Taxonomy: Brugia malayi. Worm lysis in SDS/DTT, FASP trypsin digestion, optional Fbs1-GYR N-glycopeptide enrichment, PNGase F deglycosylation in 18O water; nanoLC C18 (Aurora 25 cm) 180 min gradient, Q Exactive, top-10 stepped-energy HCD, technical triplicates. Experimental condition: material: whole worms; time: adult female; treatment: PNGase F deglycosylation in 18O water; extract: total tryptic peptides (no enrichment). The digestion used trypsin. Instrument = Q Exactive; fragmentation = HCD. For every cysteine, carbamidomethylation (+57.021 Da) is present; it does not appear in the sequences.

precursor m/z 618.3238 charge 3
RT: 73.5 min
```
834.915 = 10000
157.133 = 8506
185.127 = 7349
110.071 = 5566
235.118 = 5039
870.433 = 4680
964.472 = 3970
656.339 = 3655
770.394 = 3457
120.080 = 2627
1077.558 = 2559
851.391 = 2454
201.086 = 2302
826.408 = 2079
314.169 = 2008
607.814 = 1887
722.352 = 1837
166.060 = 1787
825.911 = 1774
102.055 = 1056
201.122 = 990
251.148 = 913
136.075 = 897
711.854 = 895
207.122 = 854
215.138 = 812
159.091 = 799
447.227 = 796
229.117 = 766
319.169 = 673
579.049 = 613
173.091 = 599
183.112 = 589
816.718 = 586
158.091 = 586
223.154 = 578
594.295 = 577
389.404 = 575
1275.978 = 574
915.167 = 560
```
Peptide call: LAEVEPHLIEQFQSGR
Certainty: 0.99
Lower-ranked matches: n/a
PTMs: none; Formula: C82H129N23O26; Share of listed intensity explained: 91%; Backbone bonds with an ion: 12 of 15; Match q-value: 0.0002; From protein: 40S ribosomal protein S8 (bma-rps-8, A0A0K0J019); Taxon: Brugia malayi; Precursor neutral mass: 1851.950 Da
Peaks accounted for:
102.055 imm. E
110.071 imm. H
120.080 imm. F
157.133 a_2
158.091 y_1-NH3
173.091 int(AE-CO)
185.127 b_2
201.086 int(AE)
201.122 int(EV-CO)
207.122 int(PH-CO)
223.154 int(HL-CO)
229.117 int(EV)
235.118 int(PH)
251.148 int(HL)
314.169 b_3
319.169 y_3
447.227 y_4
594.295 y_5
607.814 y_10²⁺
656.339 y_11²⁺
711.854 y_12-H2O²⁺
722.352 y_6
770.394 y_13²⁺
825.911 y_14-H2O²⁺
826.408 y_14-NH3²⁺
834.915 y_14²⁺
851.391 y_7
870.433 y_15²⁺
964.472 y_8
1077.558 y_9